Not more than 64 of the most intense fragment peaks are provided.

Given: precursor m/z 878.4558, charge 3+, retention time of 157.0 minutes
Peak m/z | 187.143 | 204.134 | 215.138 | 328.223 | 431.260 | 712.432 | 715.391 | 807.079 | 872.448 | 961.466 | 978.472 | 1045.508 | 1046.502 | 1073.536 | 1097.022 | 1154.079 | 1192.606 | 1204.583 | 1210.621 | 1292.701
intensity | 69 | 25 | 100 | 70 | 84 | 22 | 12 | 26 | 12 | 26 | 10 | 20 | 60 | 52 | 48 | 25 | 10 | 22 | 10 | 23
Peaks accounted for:
| m/z | ion |
|---|---|
| 187.143 | a2 |
| 204.134 | y2 |
| 215.138 | b2 |
| 328.223 | b3 |
| 431.260 | y5 |
| 712.432 | y8 |
| 715.391 | b13++ |
| 807.079 | y23+++ |
| 872.448 | p-H2O+++ |
| 961.466 | b17++ |
| 1045.508 | b19++ |
| 1046.502 | y20++ |
| 1073.536 | y11 |
| 1097.022 | y21++ |
| 1204.583 | y12 |
Rank 1: TLLLTHNVETLGHMSC(cam)NPAIGGIGK
Confidence: probable, 90%
Other possibilities: none found
Molecular formula: C113H189N33O35S2; Matched intensity: 89%; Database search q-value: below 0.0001; Protein: tRNA uridine 5-carboxymethylaminomethyl modification enzyme MnmG (mnmG, Q88RW8); Protein positions: 33-57; Residues whose order the peaks leave open: T1-L2, H6-H13, S15-N17, P18-A19, G21-I23, G24-K25

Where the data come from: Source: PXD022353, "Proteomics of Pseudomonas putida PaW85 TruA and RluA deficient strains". The sample is from Pseudomonas putida KT2440. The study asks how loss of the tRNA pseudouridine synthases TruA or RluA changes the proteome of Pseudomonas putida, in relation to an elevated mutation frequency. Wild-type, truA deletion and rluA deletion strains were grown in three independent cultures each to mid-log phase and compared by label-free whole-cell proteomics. The sample: strain: PaW85 (KT2440 isogenic); material: whole cells; genotype: wild type; medium: M9 glucose + casamino acids; time: mid-log phase. Proteolysis was carried out with trypsin. What were the spectra measured on? LTQ Orbitrap XL.